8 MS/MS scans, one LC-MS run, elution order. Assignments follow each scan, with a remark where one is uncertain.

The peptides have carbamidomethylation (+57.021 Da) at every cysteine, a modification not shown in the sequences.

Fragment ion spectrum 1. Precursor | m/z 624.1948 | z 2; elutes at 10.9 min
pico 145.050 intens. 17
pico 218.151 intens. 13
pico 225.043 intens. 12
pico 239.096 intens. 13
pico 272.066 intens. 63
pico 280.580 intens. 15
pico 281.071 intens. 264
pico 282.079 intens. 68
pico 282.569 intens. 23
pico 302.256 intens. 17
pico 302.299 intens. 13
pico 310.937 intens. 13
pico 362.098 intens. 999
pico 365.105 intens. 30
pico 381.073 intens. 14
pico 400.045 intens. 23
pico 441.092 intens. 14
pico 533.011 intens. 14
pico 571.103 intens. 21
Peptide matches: unassigned

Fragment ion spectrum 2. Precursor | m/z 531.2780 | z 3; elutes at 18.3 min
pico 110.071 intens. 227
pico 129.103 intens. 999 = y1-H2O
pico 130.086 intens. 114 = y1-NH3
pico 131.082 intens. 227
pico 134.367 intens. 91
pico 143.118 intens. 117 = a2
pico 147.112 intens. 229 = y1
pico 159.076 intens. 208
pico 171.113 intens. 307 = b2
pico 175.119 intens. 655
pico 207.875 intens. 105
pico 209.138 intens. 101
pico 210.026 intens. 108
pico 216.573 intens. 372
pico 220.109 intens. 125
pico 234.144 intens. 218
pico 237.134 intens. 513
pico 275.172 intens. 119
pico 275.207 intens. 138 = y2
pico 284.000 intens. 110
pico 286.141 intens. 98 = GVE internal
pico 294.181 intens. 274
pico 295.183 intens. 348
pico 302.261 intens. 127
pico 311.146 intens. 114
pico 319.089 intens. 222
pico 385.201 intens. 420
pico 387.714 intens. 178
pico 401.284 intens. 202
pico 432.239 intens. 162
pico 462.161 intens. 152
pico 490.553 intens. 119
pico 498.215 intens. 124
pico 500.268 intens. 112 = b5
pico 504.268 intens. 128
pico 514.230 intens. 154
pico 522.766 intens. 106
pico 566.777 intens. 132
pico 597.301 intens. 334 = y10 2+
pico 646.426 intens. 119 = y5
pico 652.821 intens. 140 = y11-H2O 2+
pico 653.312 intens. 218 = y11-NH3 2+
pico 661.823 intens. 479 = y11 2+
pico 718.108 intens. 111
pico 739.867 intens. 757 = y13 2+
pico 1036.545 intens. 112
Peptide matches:
  LGVETSDEDKDKKK (firm)
Calculated mass: 1590.8101 Da; Precursor error: +1.3 ppm

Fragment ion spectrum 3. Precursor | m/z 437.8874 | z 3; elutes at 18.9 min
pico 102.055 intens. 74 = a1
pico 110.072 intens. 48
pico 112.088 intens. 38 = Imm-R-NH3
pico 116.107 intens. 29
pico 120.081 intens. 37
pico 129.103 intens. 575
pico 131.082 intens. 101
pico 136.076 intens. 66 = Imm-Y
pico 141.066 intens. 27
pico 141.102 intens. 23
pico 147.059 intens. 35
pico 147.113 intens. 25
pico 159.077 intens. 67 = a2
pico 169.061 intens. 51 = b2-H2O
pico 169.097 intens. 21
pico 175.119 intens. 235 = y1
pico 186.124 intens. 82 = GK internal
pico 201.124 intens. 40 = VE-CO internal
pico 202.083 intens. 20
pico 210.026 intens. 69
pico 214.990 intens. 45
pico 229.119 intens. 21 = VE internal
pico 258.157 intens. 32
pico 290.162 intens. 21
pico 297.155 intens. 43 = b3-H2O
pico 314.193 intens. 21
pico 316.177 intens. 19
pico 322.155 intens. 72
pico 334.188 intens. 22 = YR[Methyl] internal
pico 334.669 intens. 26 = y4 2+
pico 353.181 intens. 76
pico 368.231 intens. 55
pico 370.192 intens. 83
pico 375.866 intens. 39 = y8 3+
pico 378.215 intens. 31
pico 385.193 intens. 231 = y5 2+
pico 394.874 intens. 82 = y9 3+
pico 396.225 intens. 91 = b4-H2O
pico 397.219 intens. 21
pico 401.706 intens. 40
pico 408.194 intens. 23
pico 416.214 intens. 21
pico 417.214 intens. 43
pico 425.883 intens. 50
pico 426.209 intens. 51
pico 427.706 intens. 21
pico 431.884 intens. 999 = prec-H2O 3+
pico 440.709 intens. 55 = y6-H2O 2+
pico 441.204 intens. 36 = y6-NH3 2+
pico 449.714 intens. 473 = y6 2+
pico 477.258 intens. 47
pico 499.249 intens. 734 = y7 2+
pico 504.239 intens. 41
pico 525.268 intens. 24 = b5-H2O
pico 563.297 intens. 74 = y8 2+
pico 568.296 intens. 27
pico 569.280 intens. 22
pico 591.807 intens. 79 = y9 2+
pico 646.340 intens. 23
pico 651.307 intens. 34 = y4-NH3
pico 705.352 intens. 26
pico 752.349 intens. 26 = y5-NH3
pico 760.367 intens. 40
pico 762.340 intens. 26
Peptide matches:
  EGKVETCYR[Methyl]R (firm)
Calculated mass: 1310.6401 Da; Precursor error: +0.2 ppm

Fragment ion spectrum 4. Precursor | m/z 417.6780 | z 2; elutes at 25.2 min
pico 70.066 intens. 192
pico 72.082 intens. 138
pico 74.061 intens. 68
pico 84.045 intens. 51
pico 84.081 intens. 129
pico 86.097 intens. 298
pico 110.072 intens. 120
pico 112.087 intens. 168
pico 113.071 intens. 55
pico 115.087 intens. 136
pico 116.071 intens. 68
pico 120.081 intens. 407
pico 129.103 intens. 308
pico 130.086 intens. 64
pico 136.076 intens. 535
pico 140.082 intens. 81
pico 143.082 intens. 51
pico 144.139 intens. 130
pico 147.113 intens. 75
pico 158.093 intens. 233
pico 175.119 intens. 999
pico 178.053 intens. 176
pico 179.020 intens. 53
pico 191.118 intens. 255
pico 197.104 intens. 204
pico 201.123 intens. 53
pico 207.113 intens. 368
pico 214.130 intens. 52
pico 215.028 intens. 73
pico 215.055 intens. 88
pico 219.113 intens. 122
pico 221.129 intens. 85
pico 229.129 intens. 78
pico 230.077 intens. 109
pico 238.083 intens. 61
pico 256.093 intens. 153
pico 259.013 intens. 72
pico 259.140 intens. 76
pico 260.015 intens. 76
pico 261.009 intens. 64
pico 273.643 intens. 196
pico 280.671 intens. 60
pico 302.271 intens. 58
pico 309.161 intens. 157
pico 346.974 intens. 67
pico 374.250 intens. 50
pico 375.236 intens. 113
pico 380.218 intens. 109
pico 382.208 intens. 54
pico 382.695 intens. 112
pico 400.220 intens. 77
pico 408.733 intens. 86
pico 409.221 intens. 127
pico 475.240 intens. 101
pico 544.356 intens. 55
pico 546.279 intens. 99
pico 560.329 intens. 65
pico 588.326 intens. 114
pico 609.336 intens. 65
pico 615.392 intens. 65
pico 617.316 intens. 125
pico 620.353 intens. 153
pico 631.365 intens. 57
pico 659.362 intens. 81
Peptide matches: no reliable match

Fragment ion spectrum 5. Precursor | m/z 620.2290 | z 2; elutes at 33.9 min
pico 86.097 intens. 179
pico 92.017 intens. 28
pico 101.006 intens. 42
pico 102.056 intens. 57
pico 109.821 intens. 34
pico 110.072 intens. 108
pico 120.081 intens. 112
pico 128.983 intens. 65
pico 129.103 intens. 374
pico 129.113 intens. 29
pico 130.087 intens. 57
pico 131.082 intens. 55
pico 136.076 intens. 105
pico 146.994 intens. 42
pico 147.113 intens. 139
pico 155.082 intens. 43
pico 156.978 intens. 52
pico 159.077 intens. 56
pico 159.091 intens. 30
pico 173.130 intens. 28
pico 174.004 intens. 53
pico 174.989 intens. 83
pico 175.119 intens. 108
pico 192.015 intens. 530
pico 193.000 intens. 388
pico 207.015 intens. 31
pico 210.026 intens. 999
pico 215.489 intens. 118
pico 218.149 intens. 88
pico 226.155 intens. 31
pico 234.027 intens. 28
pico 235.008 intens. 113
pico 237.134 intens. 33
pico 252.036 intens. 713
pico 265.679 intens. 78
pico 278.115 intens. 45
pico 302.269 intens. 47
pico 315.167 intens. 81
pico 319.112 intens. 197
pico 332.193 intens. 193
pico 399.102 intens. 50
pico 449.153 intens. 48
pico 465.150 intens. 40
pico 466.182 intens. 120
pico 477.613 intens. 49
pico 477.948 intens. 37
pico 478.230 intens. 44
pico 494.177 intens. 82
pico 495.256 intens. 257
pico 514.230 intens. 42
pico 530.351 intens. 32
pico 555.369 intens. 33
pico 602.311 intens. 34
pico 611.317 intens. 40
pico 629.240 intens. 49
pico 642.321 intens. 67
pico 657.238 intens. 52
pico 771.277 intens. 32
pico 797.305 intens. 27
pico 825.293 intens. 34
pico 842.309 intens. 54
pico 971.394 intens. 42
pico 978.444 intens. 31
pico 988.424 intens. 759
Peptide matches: unassigned

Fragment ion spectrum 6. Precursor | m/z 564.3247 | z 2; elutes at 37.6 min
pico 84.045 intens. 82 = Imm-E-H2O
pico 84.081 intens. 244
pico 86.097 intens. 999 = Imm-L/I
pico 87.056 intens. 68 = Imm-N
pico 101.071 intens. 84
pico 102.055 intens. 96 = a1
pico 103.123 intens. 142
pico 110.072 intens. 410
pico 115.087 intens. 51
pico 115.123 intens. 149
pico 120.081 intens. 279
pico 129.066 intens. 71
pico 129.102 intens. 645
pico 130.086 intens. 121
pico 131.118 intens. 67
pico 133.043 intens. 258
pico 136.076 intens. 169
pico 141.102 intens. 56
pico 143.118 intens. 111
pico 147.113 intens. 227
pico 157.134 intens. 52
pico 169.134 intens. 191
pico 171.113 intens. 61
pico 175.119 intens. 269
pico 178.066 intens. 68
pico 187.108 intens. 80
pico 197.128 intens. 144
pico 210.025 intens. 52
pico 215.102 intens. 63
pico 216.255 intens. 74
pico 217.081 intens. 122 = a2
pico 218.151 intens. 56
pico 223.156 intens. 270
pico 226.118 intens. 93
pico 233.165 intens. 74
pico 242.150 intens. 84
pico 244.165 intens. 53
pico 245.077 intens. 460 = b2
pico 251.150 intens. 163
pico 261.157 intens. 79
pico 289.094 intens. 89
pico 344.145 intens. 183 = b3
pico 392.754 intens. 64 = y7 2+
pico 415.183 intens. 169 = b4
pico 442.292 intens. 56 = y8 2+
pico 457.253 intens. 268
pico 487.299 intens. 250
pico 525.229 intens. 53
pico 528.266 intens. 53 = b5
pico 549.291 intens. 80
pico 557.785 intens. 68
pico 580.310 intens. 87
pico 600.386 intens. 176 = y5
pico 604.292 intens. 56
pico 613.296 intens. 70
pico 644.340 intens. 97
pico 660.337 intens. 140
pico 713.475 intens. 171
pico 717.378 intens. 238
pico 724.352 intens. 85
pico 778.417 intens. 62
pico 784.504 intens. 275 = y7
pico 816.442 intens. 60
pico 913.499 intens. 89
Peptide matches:
  EDVALALLNR[Methyl] (tentative)
Another precursor seems to contribute: VDPVLEQEAK, charge 2, m/z 564.30; its peaks: 147.113 = y1; 215.102 = b2; 218.151 = y2; 604.292 = y5; 717.378 = y6; 816.442 = y7; 913.499 = y8

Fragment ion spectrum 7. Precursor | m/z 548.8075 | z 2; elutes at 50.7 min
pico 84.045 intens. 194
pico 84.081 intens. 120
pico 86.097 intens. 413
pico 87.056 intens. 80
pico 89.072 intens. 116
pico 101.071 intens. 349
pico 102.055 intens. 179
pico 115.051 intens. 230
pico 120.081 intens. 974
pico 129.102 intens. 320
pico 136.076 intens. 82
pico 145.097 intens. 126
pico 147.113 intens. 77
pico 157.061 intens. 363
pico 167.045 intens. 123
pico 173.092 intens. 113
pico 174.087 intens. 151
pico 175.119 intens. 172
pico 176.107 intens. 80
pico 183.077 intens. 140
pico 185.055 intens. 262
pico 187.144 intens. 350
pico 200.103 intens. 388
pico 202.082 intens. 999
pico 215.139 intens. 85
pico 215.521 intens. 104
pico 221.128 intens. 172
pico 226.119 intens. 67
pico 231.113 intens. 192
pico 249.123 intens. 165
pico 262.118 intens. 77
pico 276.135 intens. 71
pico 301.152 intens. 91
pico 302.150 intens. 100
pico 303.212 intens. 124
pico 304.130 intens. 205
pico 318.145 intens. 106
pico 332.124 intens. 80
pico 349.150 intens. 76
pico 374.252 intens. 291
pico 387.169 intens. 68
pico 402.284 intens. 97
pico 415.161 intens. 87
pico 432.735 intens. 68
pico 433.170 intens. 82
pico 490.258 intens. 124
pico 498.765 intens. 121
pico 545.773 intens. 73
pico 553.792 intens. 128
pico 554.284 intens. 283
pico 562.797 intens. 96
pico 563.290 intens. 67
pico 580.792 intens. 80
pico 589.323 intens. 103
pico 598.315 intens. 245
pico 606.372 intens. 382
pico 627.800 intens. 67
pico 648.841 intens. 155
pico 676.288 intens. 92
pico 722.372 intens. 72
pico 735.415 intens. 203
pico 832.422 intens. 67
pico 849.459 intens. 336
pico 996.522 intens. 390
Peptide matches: no reliable match
Several fragments fit a peptide of similar m/z: SNFTAQFNEGFVRK, charge 3, m/z 548.94; its peaks: 147.113 = y1; 202.082 = b2; 303.212 = y2; 349.150 = b3; 402.284 = y3; 606.372 = y5; 735.415 = y6; 849.459 = y7; 996.522 = y8

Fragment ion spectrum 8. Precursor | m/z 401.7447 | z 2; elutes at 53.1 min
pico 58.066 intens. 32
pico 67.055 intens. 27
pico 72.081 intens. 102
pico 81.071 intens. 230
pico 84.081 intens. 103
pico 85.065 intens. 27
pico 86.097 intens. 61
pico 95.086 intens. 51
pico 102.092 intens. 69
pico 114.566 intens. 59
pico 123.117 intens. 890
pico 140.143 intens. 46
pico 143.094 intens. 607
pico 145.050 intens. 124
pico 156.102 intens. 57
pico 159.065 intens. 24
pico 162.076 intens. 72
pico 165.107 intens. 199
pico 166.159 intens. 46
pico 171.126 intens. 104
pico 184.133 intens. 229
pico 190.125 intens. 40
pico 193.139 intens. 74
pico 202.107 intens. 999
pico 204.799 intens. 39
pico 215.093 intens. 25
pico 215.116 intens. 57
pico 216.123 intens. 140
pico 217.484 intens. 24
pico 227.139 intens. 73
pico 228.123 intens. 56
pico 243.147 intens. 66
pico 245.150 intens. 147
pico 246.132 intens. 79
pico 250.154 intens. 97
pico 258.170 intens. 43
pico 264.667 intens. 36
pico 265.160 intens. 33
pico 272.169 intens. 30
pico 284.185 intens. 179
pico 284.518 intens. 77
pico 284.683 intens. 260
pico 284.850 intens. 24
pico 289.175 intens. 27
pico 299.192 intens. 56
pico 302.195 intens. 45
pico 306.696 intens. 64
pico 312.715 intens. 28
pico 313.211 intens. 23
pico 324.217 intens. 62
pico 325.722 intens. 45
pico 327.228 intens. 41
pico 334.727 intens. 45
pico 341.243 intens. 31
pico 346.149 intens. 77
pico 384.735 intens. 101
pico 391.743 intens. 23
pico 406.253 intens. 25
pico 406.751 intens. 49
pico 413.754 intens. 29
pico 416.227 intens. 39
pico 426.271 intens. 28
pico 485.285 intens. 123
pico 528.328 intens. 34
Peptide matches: none found

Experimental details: Sample: Ectocarpus siliculosus. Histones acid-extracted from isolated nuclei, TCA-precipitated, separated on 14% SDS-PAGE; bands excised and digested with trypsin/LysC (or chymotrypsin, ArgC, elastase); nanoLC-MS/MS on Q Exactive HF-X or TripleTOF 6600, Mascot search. Recorded for this sample: strain: Ec32; material: histones from isolated nuclei; extract: acid-extracted histones, SDS-PAGE gel band, protease digest. Cleavage enzyme: trypsin. The instrument in this experiment was Q Exactive HF-X; ions were fragmented by HCD.